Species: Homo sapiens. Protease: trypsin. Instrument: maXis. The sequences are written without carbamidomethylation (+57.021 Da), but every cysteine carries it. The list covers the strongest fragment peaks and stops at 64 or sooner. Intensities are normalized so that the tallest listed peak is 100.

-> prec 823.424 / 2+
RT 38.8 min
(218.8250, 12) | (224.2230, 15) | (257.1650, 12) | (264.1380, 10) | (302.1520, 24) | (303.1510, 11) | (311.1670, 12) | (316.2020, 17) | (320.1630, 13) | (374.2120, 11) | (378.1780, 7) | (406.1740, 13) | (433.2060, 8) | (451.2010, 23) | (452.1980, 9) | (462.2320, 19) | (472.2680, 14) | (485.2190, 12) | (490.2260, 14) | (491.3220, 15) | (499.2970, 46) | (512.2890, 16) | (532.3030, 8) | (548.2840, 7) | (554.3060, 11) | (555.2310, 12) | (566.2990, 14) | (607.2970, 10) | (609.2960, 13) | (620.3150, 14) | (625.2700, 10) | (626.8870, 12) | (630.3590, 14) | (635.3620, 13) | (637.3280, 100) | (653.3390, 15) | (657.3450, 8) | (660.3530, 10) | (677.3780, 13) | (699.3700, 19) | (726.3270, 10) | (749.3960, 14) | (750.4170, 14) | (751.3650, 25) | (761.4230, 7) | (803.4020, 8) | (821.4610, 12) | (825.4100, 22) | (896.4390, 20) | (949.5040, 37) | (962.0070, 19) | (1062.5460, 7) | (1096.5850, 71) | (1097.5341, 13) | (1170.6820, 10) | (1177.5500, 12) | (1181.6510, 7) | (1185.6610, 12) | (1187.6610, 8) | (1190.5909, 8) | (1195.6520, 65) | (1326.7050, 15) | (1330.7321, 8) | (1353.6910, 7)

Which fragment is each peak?
m/z 302.1520: b3-H2O
m/z 320.1630: b3
m/z 451.2010: b4
m/z 548.2840: y4-H2O
m/z 566.2990: y4
m/z 620.3150: y5-NH3
m/z 637.3280: y5
m/z 750.4170: y6
m/z 821.4610: y7
m/z 825.4100: b7
m/z 896.4390: b8
m/z 949.5040: y8
m/z 1062.5460: b10-H2O
m/z 1096.5850: y9
m/z 1190.5909: b11-H2O
m/z 1195.6520: y10
m/z 1326.7050: y11
m/z 1353.6910: b12-H2O

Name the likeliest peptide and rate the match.
ATFMVFQALAQYQK
Assignment confidence: 99%
Runners-up: none

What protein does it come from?
Complement C3 (C3, P01024), residues 1271 to 1284 (other genes whose proteins hold it: 1).

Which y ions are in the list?
y4, y5, y6, y7, y8, y9, y10 and y11.

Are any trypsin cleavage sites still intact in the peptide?
Zero missed sites.

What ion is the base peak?
That's y5 at m/z 637.3280, in other words the last 5 residues (AQYQK), charge 1+.